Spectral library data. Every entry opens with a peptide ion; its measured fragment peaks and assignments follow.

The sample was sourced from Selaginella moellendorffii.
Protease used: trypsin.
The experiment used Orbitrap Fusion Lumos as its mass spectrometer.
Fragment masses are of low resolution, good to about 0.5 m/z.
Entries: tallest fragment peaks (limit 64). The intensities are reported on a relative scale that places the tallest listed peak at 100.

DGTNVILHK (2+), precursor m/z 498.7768
228.26	3	?
266.25	3	y(2)-H2O
284.32	4	y(2)
362.34	2	?
370.24	3	b(4)-H2O
379.30	2	?
384.10	7	?
384.93	4	?
395.41	2	?
397.40	9	y(3)
398.39	2	y(3) M+1
404.04	7	?
413.01	10	y(7)^2
432.57	9	y(8)-H2O^2
441.53	44	y(8)^2
442.36	3	?
459.43	4	?
466.55	3	?
467.88	4	?
469.29	3	b(5)-H2O
470.31	5	b(5)-NH3
471.43	2	?
472.44	4	?
474.36	4	?
476.39	9	?
477.39	4	?
480.72	13	?
481.34	14	?
481.96	5	?
486.26	3	?
487.33	13	b(5)
488.18	3	b(5) M+1
489.25	13	?
490.08	100	precursor-H2O^2
490.97	6	?
492.23	7	?
506.15	3	?
510.49	17	y(4)
511.45	4	y(4) M+1
582.43	3	b(6)-H2O
583.43	3	b(6)-NH3
600.44	5	b(6)
609.54	9	y(5)
610.60	4	y(5) M+1
613.52	2	?
640.13	7	?
667.48	3	?
668.50	3	?
695.64	3	?
696.54	3	?
706.59	2	y(6)-NH3
713.52	3	b(7)
718.57	3	?
723.65	16	y(6)
724.68	5	y(6) M+1
738.47	2	?
766.64	5	?
767.57	12	?
768.54	10	?
769.60	4	?
770.68	4	?
850.64	14	b(8)
851.66	5	b(8) M+1
868.66	2	?
Certainty: 99%

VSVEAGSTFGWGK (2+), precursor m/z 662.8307
341.59	12	?
415.32	13	b(4)
447.52	20	y(4)
486.63	15	?
488.76	12	?
509.71	22	?
514.61	24	?
568.23	12	?
570.02	26	y(11)^2
571.54	21	?
582.65	13	?
588.48	20	?
594.55	15	y(5)
604.24	12	?
611.68	19	?
622.24	32	?
623.75	18	?
627.68	14	?
631.54	13	?
634.06	25	?
636.86	30	?
639.17	25	?
640.18	26	?
641.05	44	?
642.24	21	?
643.11	15	?
644.34	66	?
645.21	100	?
646.42	20	?
647.82	13	?
650.25	36	?
651.79	28	?
652.98	63	?
653.82	82	precursor-H2O^2
654.49	57	?
656.49	12	?
671.80	12	?
689.78	12	?
709.72	16	?
724.28	17	?
734.80	16	?
777.69	12	?
782.54	16	y(7)
786.67	13	?
821.95	14	?
828.88	22	?
830.64	14	?
839.65	57	y(8)
840.62	15	y(8) M+1
853.34	13	?
863.10	15	?
864.22	25	?
873.80	22	?
874.61	19	?
875.80	23	?
884.90	11	?
885.68	43	?
910.67	44	y(9)
911.67	15	y(9) M+1
984.87	15	?
1039.80	19	y(10)
1040.74	15	y(10) M+1
1121.75	22	b(11)
1178.60	19	b(12)
Certainty: 99%

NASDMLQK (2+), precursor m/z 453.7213
158.05	6	?
186.11	13	b(2)
275.15	2	y(2)
331.36	3	?
354.23	8	?
378.20	3	?
379.89	25	?
380.78	5	?
386.31	5	?
388.28	3	?
396.99	5	?
401.96	2	?
405.13	3	?
407.38	2	?
421.55	3	?
425.28	17	?
426.32	4	?
427.63	2	?
435.25	12	?
436.16	7	?
436.77	8	?
437.38	3	?
441.62	5	?
442.61	3	?
444.01	17	?
445.04	99	precursor-H2O^2
445.83	14	?
447.23	5	?
485.00	4	?
492.01	5	?
501.40	3	?
502.29	3	?
519.40	4	?
520.34	5	?
521.43	2	?
566.63	6	?
572.58	2	?
581.31	3	?
587.58	3	?
592.62	3	?
594.60	3	?
597.47	2	?
611.08	2	?
615.44	4	b(6)-NH3
616.57	2	?
622.46	2	?
632.35	2	b(6)
634.45	15	y(5)
635.50	5	y(5) M+1
661.41	11	?
662.39	6	?
663.40	2	?
703.47	2	y(6)-H2O
704.59	2	?
721.51	100	y(6)
722.46	33	y(6) M+1
723.32	3	?
735.65	2	?
743.40	3	b(7)-NH3
760.53	6	b(7)
761.56	4	b(7) M+1
792.59	3	y(7)
802.54	9	?
803.60	5	?
Certainty: 99%

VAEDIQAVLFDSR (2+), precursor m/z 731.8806
377.26	21	y(3)
425.38	19	?
470.40	79	?
500.33	23	?
524.36	59	y(4)
527.59	22	?
551.15	27	?
551.97	19	?
582.07	19	?
594.23	78	?
596.31	23	?
618.66	16	?
626.58	17	?
637.45	83	y(5)
638.54	34	y(5) M+1
639.89	23	?
646.02	19	?
647.48	28	?
655.83	16	?
656.53	42	b(6)
657.97	21	?
665.59	18	?
674.66	19	?
678.18	15	?
682.39	16	?
687.82	23	?
688.76	21	?
695.81	20	?
697.64	15	?
698.56	20	?
699.40	21	?
706.26	16	?
709.64	42	?
710.92	29	?
712.14	23	?
713.74	70	?
714.53	100	?
716.32	19	?
718.09	16	?
720.13	39	?
721.33	21	?
722.34	27	?
723.22	80	precursor-H2O^2
759.03	42	?
807.69	66	y(7)
808.61	27	?
810.81	17	?
826.72	48	b(8)
827.65	21	b(8) M+1
910.86	19	?
918.66	21	y(8)-NH3
932.73	16	?
935.72	81	y(8)
936.78	46	y(8) M+1
939.71	53	b(9)
940.81	17	b(9) M+1
948.95	16	?
959.65	18	?
1048.84	16	y(9)
1086.76	33	b(10)
1087.78	20	b(10) M+1
1101.92	19	?
1163.96	21	y(10)
1201.97	20	b(11)
Certainty: 99%

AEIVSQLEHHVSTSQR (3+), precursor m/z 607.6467
201.12	4	b(2)
314.20	8	b(3)
369.26	3	?
385.39	3	?
413.09	3	?
476.31	3	y(8)^2
503.45	9	y(13)^3
516.09	3	?
531.03	7	?
532.17	3	?
535.29	4	?
541.15	45	y(9)^2 or y(14)^3
541.82	8	?
550.23	3	?
558.74	6	?
563.33	4	?
567.75	4	?
572.61	7	?
573.29	4	?
574.44	3	?
575.71	5	?
576.51	3	?
578.42	27	y(5)
579.64	5	?
580.31	3	?
581.32	3	?
582.80	3	?
584.48	8	?
587.14	5	?
589.31	10	?
590.26	13	?
591.37	6	?
592.35	5	?
593.52	5	?
595.74	14	?
596.55	5	?
597.70	16	y(10)^2
598.60	32	?
599.54	6	?
622.63	4	?
652.77	7	?
661.68	6	?
677.56	5	?
678.61	3	?
680.68	3	?
696.26	5	?
705.17	100	y(12)^2
706.02	16	?
739.30	4	?
741.61	3	?
745.81	11	y(13)-H2O^2 or y(13)-NH3^2
746.77	4	?
754.70	98	y(13)^2
755.51	12	?
756.45	3	?
801.93	6	?
803.22	4	?
811.31	87	y(14)^2
812.12	9	?
812.74	3	?
814.66	5	?
832.77	3	?
870.72	4	?
971.78	3	?
Certainty: 99%